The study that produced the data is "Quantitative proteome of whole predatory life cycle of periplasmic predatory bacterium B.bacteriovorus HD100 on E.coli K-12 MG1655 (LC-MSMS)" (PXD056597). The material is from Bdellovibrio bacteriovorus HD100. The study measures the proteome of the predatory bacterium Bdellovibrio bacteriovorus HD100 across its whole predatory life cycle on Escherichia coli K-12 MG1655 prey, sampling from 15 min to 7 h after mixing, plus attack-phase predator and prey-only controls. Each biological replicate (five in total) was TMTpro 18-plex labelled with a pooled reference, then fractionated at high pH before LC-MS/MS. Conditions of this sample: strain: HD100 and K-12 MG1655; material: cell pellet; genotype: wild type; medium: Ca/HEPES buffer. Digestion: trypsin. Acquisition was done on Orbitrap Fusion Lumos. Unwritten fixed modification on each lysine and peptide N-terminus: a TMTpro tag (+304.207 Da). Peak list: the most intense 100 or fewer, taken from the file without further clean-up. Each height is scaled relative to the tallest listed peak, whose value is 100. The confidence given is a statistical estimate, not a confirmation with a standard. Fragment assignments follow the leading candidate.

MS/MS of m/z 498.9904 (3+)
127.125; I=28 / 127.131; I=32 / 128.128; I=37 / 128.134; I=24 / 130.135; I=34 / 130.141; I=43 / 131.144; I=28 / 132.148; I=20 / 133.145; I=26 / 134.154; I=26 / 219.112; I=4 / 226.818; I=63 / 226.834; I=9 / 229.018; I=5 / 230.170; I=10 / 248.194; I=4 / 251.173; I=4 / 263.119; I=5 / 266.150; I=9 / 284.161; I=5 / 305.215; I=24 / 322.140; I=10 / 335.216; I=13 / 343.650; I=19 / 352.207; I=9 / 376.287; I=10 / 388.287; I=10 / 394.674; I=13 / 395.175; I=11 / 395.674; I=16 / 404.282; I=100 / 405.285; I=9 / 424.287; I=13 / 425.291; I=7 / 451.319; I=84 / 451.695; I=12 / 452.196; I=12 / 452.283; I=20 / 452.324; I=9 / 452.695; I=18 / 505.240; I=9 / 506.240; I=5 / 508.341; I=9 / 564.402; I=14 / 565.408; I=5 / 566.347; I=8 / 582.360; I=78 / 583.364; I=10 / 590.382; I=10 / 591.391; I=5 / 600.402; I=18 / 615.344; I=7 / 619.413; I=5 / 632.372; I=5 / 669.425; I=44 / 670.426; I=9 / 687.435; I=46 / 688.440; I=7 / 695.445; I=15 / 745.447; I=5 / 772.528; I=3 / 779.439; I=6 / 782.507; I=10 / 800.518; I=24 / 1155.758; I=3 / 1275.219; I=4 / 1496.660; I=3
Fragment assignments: 127.125: tag reporter; 127.131: tag reporter; 128.128: tag reporter; 128.134: tag reporter; 130.135: tag reporter; 130.141: tag reporter; 131.144: tag reporter; 132.148: tag reporter; 133.145: tag reporter; 134.154: tag reporter; 266.150: internal PVS-H2O; 284.161: internal PVS; 305.215: intact tag; 376.287: a1; 404.282: b1; 405.285: b1 13C; 451.319: y1; 582.360: y2; 583.364: y2 13C; 600.402: b3; 669.425: b4-H2O; 670.426: b4-H2O 13C; 687.435: b4; 688.440: b4 13C; 695.445: y3; 772.528: a5; 782.507: b5-H2O; 800.518: b5
Rank 1: VPVSLIMK, very high
Molecular formula: C57[13C]14H125N11[15N]4O16S; Explained intensity: 67%; Cleavages seen: 6 of 7; Species: Bdellovibrio bacteriovorus; Observed mass: 1493.949 Da; Order taken from the database: P2-V3